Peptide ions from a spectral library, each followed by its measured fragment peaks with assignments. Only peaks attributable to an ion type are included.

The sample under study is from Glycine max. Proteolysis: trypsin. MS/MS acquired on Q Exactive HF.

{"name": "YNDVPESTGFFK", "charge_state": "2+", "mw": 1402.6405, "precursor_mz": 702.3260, "peaks": [[120.081, 6, "Imm-F"], [129.102, 4, "y1-H2O+"], [130.086, 2, "y1-NH3+"], [136.076, 100, "Imm-Y"], [147.113, 6, "y1+"], [199.107, 4, "internal PE-CO"], [202.082, 2, "internal ND-CO"], [205.097, 2, "internal GF"], [227.102, 9, "internal PE"], [230.077, 15, "internal ND"], [250.119, 6, "a2+"], [261.087, 10, "b2-NH3+"], [278.113, 32, "b2+"], [294.180, 8, "y2+"], [296.124, 3, "internal PES-H2O"], [306.146, 2, "internal TGF"], [314.134, 7, "internal PES"], [329.146, 5, "internal NDV"], [375.126, 3, "b3-H2O+"], [376.114, 17, "b3-NH3+"], [393.139, 80, "b3+"], [441.249, 5, "y3+"], [472.203, 2, "internal PESTG"], [498.270, 10, "y4+"], [599.316, 5, "y5+"], [619.273, 6, "internal PESTGF"], [686.351, 12, "y6+"], [815.393, 5, "y7+"], [894.428, 4, "y8-H2O+"], [912.445, 63, "y8+"], [1011.510, 4, "y9+"], [1126.544, 5, "y10+"]]}
Estimated confidence: firm, 99%

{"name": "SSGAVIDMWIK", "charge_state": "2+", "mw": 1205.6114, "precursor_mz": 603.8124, "peaks": [[84.081, 19, "Imm-K-NH3"], [86.097, 100, "Imm-L/I"], [101.071, 11, "internal GA-CO"], [104.053, 7, "Imm-M"], [129.066, 13, "internal GA"], [129.102, 20, "y1-H2O+"], [130.086, 15, "y1-NH3+"], [145.060, 3, "internal SG"], [147.076, 17, "a2+"], [147.113, 22, "y1+"], [157.061, 9, "b2-H2O+"], [159.092, 18, "Imm-W"], [175.071, 11, "b2+"], [185.165, 9, "internal VI-CO"], [201.123, 6, "internal ID-CO"], [213.160, 4, "internal VI"], [214.082, 24, "b3-H2O+"], [216.098, 7, "internal SGA"], [228.134, 4, "internal GAV"], [229.118, 6, "internal ID"], [232.093, 18, "b3+"], [260.197, 13, "y2+"], [275.135, 10, "a4+"], [285.120, 5, "b4-H2O+"], [303.130, 13, "b4+"], [318.126, 4, "internal MW"], [328.186, 7, "internal VID"], [360.158, 5, "internal IDM"], [433.155, 6, "internal DMW"], [446.276, 8, "y3+"], [546.236, 4, "internal IDMW"], [577.319, 8, "y4+"], [692.345, 9, "y5+"], [805.426, 15, "y6+"], [904.495, 7, "y7+"]]}
Estimated confidence: firm, 99%

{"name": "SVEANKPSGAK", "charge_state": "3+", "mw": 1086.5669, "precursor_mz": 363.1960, "peaks": [[84.045, 11, "Imm-E-H2O"], [84.081, 47, "Imm-K-NH3"], [87.056, 15, "Imm-N"], [102.055, 15, "Imm-E"], [129.102, 63, "y1-H2O+"], [130.086, 23, "y1-NH3+"], [147.113, 33, "y1+"], [159.113, 100, "a2+"], [173.092, 10, "y4-NH3++"], [187.107, 14, "b2+"], [201.123, 3, "y2-NH3+"], [218.149, 4, "y2+"], [242.113, 3, "internal PSG"], [275.170, 5, "y3+"], [313.149, 7, "internal PSGA"], [344.192, 10, "y4-H2O+"], [345.174, 10, "y4-NH3+"], [441.241, 4, "y5-H2O+"], [459.255, 32, "y5+"], [587.347, 4, "y6+"], [612.298, 10, "b6-NH3+"], [701.385, 4, "y7+"]]}
Estimated confidence: firm, 99%